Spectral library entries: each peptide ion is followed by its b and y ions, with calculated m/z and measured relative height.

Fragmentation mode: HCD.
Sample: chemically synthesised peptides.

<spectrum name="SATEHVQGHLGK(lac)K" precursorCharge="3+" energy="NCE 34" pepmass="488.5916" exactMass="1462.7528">
<mzs>538.304 517.334 404.250 159.076 653.349 938.542 839.473 711.415 147.113 347.229 688.868 260.124 602.825 469.775 327.700 356.211 420.240 559.273 654.393 526.226 1075.601</mzs>
<intensities>100 95 89 79 68 60 55 46 27 20 17 16 15 13 11 11 9 9 9 9 7</intensities>
<assignment>"y(9)²⁺" "y(4)" "y(3)" "b(2)" "y(11)²⁺" "y(8)" "y(7)" "y(6)" "y(1)" "y(2)" "y(12)²⁺" "b(3)" "y(10)²⁺" "y(8)²⁺" "y(5)²⁺" "y(6)²⁺" "y(7)²⁺" "b(11)²⁺" "y(5)" "b(5)" "y(9)"</assignment>
</spectrum>

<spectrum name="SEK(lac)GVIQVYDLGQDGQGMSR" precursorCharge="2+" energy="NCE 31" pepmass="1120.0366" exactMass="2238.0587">
<mzs>1326.574 573.288 935.400 474.219 417.198 1048.484 1553.701 1425.643 1666.785 635.293 1163.511 1076.562 450.213 175.119 686.372 913.499 750.320 814.430 262.151 878.378 1822.875 578.271 1765.854 393.191 1011.999 1191.589 1304.673 777.354 883.431 217.082 1604.780 663.791 713.325 1489.753 582.259 524.746</mzs>
<intensities>100 79 64 56 47 46 46 46 42 41 40 39 26 23 22 22 21 16 15 12 9 7 6 4 3 2 2 2 2 1 1 1 1 1 1 1</intensities>
<assignment>"y(12)" "b(5)" "y(9)" "b(4)" "b(3)" "y(10)" "y(14)" "y(13)" "y(15)" "y(6)" "y(11)" "b(9)" "y(4)" "y(1)" "b(6)" "b(8)" "y(7)" "b(7)" "y(2)" "y(8)" "y(17)" "y(5)" "y(16)" "y(3)" "y(18)²⁺" "b(10)" "b(11)" "y(14)²⁺" "y(16)²⁺" "b(2)" "b(14)" "y(12)²⁺" "y(13)²⁺" "b(13)" "y(11)²⁺" "y(10)²⁺"</assignment>
</spectrum>

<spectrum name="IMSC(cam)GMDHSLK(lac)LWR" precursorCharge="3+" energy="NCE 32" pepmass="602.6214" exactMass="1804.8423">
<mzs>175.119 361.198 245.132 874.515 1126.600 474.282 787.482 1011.573 737.850 657.835 674.398 1314.662 563.804 1257.641 781.366 629.324</mzs>
<intensities>100 38 37 24 23 19 19 15 12 11 9 6 5 3 2 1</intensities>
<assignment>"y(1)" "y(2)" "b(2)" "y(6)" "y(8)" "y(3)" "y(5)" "y(7)" "y(11)²⁺" "y(10)²⁺" "y(4)" "y(10)" "y(8)²⁺" "y(9)" "y(12)²⁺" "y(9)²⁺"</assignment>
</spectrum>

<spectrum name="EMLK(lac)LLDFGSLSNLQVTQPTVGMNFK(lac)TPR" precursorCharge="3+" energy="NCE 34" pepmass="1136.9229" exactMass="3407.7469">
<mzs>1319.678 1319.692 1022.509 272.172 687.375 834.447 800.459 373.219</mzs>
<intensities>100 100 47 25 23 21 19 18</intensities>
<assignment>"y(11)" "b(11)" "y(8)" "y(2)" "b(5)" "y(6)" "b(6)" "y(3)"</assignment>
</spectrum>

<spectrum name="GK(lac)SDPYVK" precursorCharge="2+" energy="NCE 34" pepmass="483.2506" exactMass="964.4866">
<mzs>506.297 708.356 147.113 258.145 246.181 621.324 409.245 345.177 720.320 311.166 454.740</mzs>
<intensities>100 57 56 54 35 11 9 9 7 3 3</intensities>
<assignment>"y(4)" "y(6)" "y(1)" "b(2)" "y(2)" "y(5)" "y(3)" "b(3)" "b(6)" "y(5)²⁺" "y(7)²⁺"</assignment>
</spectrum>

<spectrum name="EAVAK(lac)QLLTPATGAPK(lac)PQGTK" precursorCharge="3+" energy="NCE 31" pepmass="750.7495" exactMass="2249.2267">
<mzs>827.462 530.293 414.235 201.087 147.113 1056.568 1224.658 699.367 812.451 1026.583 612.833 571.309 898.499 513.795 1127.605 449.753 925.535 248.160 730.409 286.158 1325.706 909.504 433.241 1194.673 463.271 305.182 663.357 478.264 350.187</mzs>
<intensities>100 83 57 54 43 39 36 32 32 19 18 18 17 13 10 10 10 8 6 5 5 4 4 4 2 2 2 1 1</intensities>
<assignment>"y(7)" "y(5)" "y(7)²⁺" "b(2)" "y(1)" "y(10)" "y(12)" "b(6)" "b(7)" "b(9)" "y(12)²⁺" "b(5)" "y(8)" "b(9)²⁺" "y(11)" "y(8)²⁺" "b(8)" "y(2)" "y(6)" "b(5)²⁺" "y(13)" "b(17)²⁺" "y(4)" "b(11)" "b(8)²⁺" "y(3)" "y(13)²⁺" "y(9)²⁺" "b(6)²⁺"</assignment>
</spectrum>

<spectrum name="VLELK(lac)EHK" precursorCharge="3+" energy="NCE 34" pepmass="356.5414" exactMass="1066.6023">
<mzs>284.172 613.330 726.414 147.113 413.214 855.457 213.160 363.711 307.169 342.202 328.205 428.232 207.111 142.589</mzs>
<intensities>100 74 56 37 34 32 11 11 10 3 2 1 1 1</intensities>
<assignment>"y(2)" "y(4)" "y(5)" "y(1)" "y(3)" "y(6)" "b(2)" "y(5)²⁺" "y(4)²⁺" "b(3)" "b(5)²⁺" "y(6)²⁺" "y(3)²⁺" "y(2)²⁺"</assignment>
</spectrum>

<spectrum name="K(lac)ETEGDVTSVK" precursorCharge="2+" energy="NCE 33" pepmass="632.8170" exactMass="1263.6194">
<mzs>935.468 330.166 705.378 1064.511 834.420 434.261 431.214 533.329 333.213 147.113 246.181 732.305 648.356 560.256 831.373 617.278 932.421 1019.453 468.238 466.714 366.656</mzs>
<intensities>100 33 30 27 22 19 19 16 14 14 6 6 4 3 1 1 1 1 1 1 1</intensities>
<assignment>"y(9)" "b(2)" "y(7)" "y(10)" "y(8)" "y(4)" "b(3)" "y(5)" "y(3)" "y(1)" "y(2)" "b(6)" "y(6)" "b(4)" "b(7)" "b(5)" "b(8)" "b(9)" "y(9)²⁺" "b(8)²⁺" "b(6)²⁺"</assignment>
</spectrum>

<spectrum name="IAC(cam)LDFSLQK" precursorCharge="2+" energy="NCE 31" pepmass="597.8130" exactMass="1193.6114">
<mzs>185.128 737.383 850.467 1010.498 1081.535 345.159 622.356 147.113 475.287 275.171 388.255 505.752 458.243 720.339 920.455 573.270 311.682</mzs>
<intensities>100 96 94 90 74 64 60 43 36 33 31 27 8 2 2 2 1</intensities>
<assignment>"b(2)" "y(6)" "y(7)" "y(8)" "y(9)" "b(3)" "y(5)" "y(1)" "y(4)" "y(2)" "y(3)" "y(8)²⁺" "b(4)" "b(6)" "b(8)" "b(5)" "y(5)²⁺"</assignment>
</spectrum>

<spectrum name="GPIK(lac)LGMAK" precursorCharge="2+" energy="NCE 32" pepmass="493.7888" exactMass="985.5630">
<mzs>155.081 719.412 519.296 465.278 832.496 406.212 147.113 218.150 468.282 268.166 349.190 769.428 416.752 581.366 638.387 840.465 360.210 929.549 420.736</mzs>
<intensities>100 74 58 41 41 39 34 24 16 15 8 4 4 3 3 3 2 1 1</intensities>
<assignment>"b(2)" "y(6)" "y(5)" "y(8)²⁺" "y(7)" "y(4)" "y(1)" "y(2)" "b(4)" "b(3)" "y(3)" "b(7)" "y(7)²⁺" "b(5)" "b(6)" "b(8)" "y(6)²⁺" "y(8)" "b(8)²⁺"</assignment>
</spectrum>

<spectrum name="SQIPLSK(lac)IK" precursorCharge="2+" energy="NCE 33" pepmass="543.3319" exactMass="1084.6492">
<mzs>216.098 757.482 870.566 547.345 379.245 329.182 660.429 460.313 147.113 260.197 435.787 426.235</mzs>
<intensities>100 98 17 11 11 7 5 3 2 1 1 1</intensities>
<assignment>"b(2)" "y(6)" "y(7)" "y(4)" "y(6)²⁺" "b(3)" "y(5)" "y(3)" "y(1)" "y(2)" "y(7)²⁺" "b(4)"</assignment>
</spectrum>

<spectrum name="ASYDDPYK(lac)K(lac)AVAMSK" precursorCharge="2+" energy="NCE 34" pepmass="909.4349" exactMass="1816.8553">
<mzs>234.145 436.222 147.113 606.328 806.444 365.185 535.291 1266.676 1006.560 633.842 159.076 1169.623 1012.426 1381.703 552.194 322.140</mzs>
<intensities>100 99 76 71 61 59 50 46 39 33 27 20 17 16 13 11</intensities>
<assignment>"y(2)" "y(4)" "y(1)" "y(6)" "y(7)" "y(3)" "y(5)" "y(10)" "y(8)" "y(10)²⁺" "b(2)" "y(9)" "b(8)" "y(11)" "b(5)" "b(3)"</assignment>
</spectrum>

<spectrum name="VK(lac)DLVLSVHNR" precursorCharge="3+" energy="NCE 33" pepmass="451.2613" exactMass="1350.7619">
<mzs>612.321 725.405 426.221 415.219 175.119 824.474 525.289 528.303 213.614 300.192 937.558 289.162 363.206 306.664 1052.585 627.371</mzs>
<intensities>100 96 49 46 38 37 32 27 20 18 16 15 15 9 9 8</intensities>
<assignment>"y(5)" "y(6)" "y(3)" "b(3)" "y(1)" "y(7)" "y(4)" "b(4)" "y(3)²⁺" "b(2)" "y(8)" "y(2)" "y(6)²⁺" "y(5)²⁺" "y(9)" "b(5)"</assignment>
</spectrum>